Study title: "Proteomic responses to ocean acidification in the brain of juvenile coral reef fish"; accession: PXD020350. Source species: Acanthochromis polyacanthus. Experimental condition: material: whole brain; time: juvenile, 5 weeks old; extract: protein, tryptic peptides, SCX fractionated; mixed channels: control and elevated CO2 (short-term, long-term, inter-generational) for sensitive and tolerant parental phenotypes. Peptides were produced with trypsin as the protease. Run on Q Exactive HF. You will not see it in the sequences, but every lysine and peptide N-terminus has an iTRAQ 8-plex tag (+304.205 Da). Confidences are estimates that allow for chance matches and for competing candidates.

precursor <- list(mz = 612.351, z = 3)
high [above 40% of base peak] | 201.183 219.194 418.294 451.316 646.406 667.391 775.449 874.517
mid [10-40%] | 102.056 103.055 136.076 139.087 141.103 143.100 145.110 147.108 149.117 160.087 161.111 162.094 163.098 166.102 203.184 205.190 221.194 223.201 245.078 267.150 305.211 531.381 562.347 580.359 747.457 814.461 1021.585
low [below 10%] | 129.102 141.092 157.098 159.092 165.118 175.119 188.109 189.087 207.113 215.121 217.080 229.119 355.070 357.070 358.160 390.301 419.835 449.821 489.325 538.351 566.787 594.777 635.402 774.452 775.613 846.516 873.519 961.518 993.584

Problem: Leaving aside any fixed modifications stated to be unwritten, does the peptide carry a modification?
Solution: No, nothing to report.

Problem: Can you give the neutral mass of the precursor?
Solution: The value is 1834.031 Da, the product of (m/z − 1.00728) and 3.

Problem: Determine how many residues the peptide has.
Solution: Residues: 10.

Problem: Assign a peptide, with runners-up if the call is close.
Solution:
* LLDEVFFSEK 99%

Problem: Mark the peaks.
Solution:
102.056,imm. E
189.087,SE-CO internal
217.080,SE internal
229.119,LD internal
245.078,DE internal
305.211,whole tag
358.160,LDE internal
390.301,a1+
418.294,b1+
451.316,y1+
531.381,b2+
562.347,y2-H2O+
580.359,y2+
646.406,b3+
667.391,y3+
747.457,a4+
775.449,b4+
814.461,y4+
846.516,a5+
874.517,b5+
961.518,y5+
993.584,a6+
1021.585,b6+